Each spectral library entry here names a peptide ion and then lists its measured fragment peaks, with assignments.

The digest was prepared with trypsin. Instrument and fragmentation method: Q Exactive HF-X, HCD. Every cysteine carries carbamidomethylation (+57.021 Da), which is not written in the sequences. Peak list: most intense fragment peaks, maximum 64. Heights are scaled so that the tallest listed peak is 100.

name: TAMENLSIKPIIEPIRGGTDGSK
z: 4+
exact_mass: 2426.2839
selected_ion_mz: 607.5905
m_z: [101.073, 104.055, 127.089, 129.104, 130.088, 132.079, 143.120, 145.099, 146.065, 147.115, 171.115, 173.095, 173.131, 175.091, 183.152, 191.088, 219.083, 226.085, 228.138, 233.099, 243.112, 244.096, 260.199, 261.093, 291.170, 300.943, 356.198, 375.138, 460.229, 480.610, 488.226, 494.272, 541.823, 573.375, 590.339, 590.827, 615.339, 628.045, 638.359, 644.406, 665.722, 702.734, 708.737, 720.406, 746.416, 746.747, 751.447, 752.418, 758.452, 776.098, 784.454, 791.414, 841.001, 859.500, 866.475, 884.514, 972.585, 983.046, 987.529, 995.521, 998.071, 1044.494, 1082.550, 1439.804]
intensity: [14, 32, 6, 39, 7, 18, 13, 100, 4, 15, 6, 47, 4, 5, 6, 11, 8, 17, 5, 6, 42, 4, 5, 9, 20, 5, 12, 13, 4, 4, 4, 11, 4, 5, 10, 6, 8, 5, 9, 5, 15, 7, 31, 55, 5, 7, 5, 78, 7, 14, 17, 6, 7, 36, 9, 14, 30, 5, 7, 12, 4, 11, 14, 5]
assignment: [null, "immonium M", null, "y1-H2O", "y1-NH3", null, null, "a2", null, "y1", null, "b2", null, null, null, null, null, "int. EN-H2O", "int. NL", "int. ME-CO", null, "int. EN", null, "int. ME", "y3", null, null, "int. MEN", null, "y14³⁺", "int. MENL", "y10²⁺", null, null, null, "b11-H2O²⁺", "y12²⁺", null, null, null, "y19³⁺", null, "y20³⁺", "y14²⁺", null, null, null, "y21³⁺", null, "y22³⁺", "y15²⁺", null, "y16²⁺", null, null, "y17²⁺", null, null, "y10", null, "y19²⁺", null, null, "y14"]
Estimated confidence: 90%

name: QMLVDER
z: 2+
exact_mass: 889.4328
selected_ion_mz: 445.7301
m_z: [101.073, 110.073, 112.089, 115.089, 116.072, 120.083, 129.068, 129.104, 130.088, 147.115, 156.078, 157.111, 158.095, 166.100, 167.084, 169.063, 175.121, 182.047, 184.110, 185.168, 186.090, 187.110, 200.142, 213.162, 214.104, 215.088, 216.137, 217.137, 232.114, 235.122, 242.099, 243.082, 245.133, 253.133, 259.159, 263.073, 286.155, 300.949, 304.166, 355.184, 356.167, 361.701, 416.263, 419.194, 436.719, 436.768, 454.254, 474.291, 487.306, 518.264, 529.317, 569.282, 586.375, 628.386, 631.350, 644.396, 645.388, 687.443, 715.437, 722.392, 723.386, 733.443, 762.390, 830.500]
intensity: [5, 9, 7, 6, 5, 4, 8, 39, 4, 8, 7, 10, 14, 5, 25, 14, 43, 8, 16, 14, 21, 5, 5, 6, 20, 5, 15, 10, 8, 7, 21, 5, 6, 15, 5, 7, 10, 4, 100, 10, 10, 5, 4, 42, 23, 30, 5, 6, 6, 37, 10, 21, 10, 9, 49, 10, 5, 9, 9, 15, 5, 16, 8, 7]
assignment: ["a1", null, "immonium R-NH3", null, null, null, null, null, null, null, null, "y1-H2O", "y1-NH3", null, null, null, "y1", null, null, "int. LV-CO", null, null, null, "int. LV", null, null, null, null, "a2", null, "b2-H2O", "b2-NH3", "int. ML", null, null, null, "y2-H2O", null, "y2", "b3-H2O", "b3-NH3", null, null, "y3", "precursor-H2O²⁺", null, "b4-H2O", null, null, "y4", null, "b5-H2O", null, null, "y5", null, null, null, null, null, null, null, "y6", null]
Estimated confidence: 99%

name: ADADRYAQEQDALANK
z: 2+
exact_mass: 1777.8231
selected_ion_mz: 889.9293
m_z: [129.104, 130.088, 136.064, 147.115, 175.122, 226.122, 232.086, 236.045, 244.134, 261.159, 269.130, 288.209, 297.162, 300.159, 300.917, 300.962, 315.172, 331.202, 332.199, 385.096, 428.043, 430.275, 445.285, 459.216, 460.220, 510.242, 516.319, 524.063, 529.248, 560.296, 574.767, 602.325, 623.766, 631.352, 632.272, 667.790, 697.359, 703.864, 724.346, 763.356, 775.442, 796.898, 822.402, 822.740, 825.420, 849.935, 871.447, 872.434, 880.928, 881.421, 978.487, 1020.459, 1045.574, 1046.591, 1091.545, 1099.040, 1148.525, 1261.605, 1263.544, 1334.579, 1419.669, 1447.666, 1518.698, 1633.757]
intensity: [63, 12, 47, 30, 22, 19, 21, 8, 26, 90, 16, 11, 12, 10, 17, 12, 8, 59, 100, 10, 71, 9, 25, 8, 10, 12, 47, 30, 11, 12, 10, 10, 10, 12, 38, 39, 13, 22, 13, 15, 60, 86, 13, 8, 25, 12, 29, 33, 15, 39, 31, 15, 31, 13, 12, 33, 15, 9, 49, 43, 10, 44, 42, 15]
assignment: ["y1-H2O", "y1-NH3", null, "y1", null, null, null, null, "y2-NH3", "y2", null, null, null, "int. DAL", null, null, "y3-NH3", null, "y3", null, null, null, "y4", null, null, null, "y5", null, "b5", null, "b10²⁺", null, "b11-NH3²⁺", "y6", "b11²⁺", "b12²⁺", null, "y12²⁺", "b13²⁺", "b7", null, "y14²⁺", null, null, null, null, null, null, "precursor-H2O²⁺", "precursor-NH3²⁺", null, "b9", null, null, null, null, "b10", null, "b11", "b12", "a13", "b13", "b14", null]
Estimated confidence: 99%

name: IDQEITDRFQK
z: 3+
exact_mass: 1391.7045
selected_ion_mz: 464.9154
m_z: [101.073, 110.073, 120.083, 129.104, 130.088, 133.063, 136.078, 147.115, 173.131, 175.121, 183.115, 197.131, 201.126, 215.142, 216.137, 225.101, 226.086, 227.069, 229.121, 234.148, 244.096, 258.112, 260.201, 270.111, 338.187, 347.233, 356.115, 373.139, 377.186, 397.717, 426.253, 454.260, 456.740, 509.772, 518.781, 565.292, 566.243, 573.808, 574.301, 578.349, 582.811, 584.256, 593.302, 596.360, 600.813, 631.319, 634.311, 640.326, 660.433, 693.378, 697.344, 706.391, 711.388, 729.396, 775.456, 777.397, 793.423, 794.425, 798.421, 816.431, 832.480, 858.427, 907.513, 1036.558]
intensity: [15, 100, 10, 71, 40, 31, 25, 58, 23, 14, 21, 21, 47, 19, 10, 33, 10, 14, 22, 27, 55, 10, 10, 12, 8, 25, 12, 40, 12, 12, 13, 16, 51, 13, 13, 9, 12, 25, 47, 18, 15, 33, 10, 14, 9, 10, 9, 64, 9, 13, 12, 16, 24, 15, 11, 9, 40, 66, 32, 20, 27, 13, 37, 26]
assignment: ["immonium Q", null, "immonium F", "y1-H2O", "y1-NH3", null, null, "y1", null, null, null, null, "a2", null, null, null, null, null, "b2", null, null, null, null, null, "y5-H2O²⁺", null, null, "int. DQE", null, "y6²⁺", null, "y7²⁺", null, "y8-H2O²⁺", "y8²⁺", null, null, "y9-H2O²⁺", "y9-NH3²⁺", "y4", "y9²⁺", null, null, null, null, "y10-H2O²⁺", null, "y10²⁺", null, "y5", null, null, null, null, null, "y6-NH3", null, "y6", null, null, null, null, "y7", "y8"]
Estimated confidence: 99%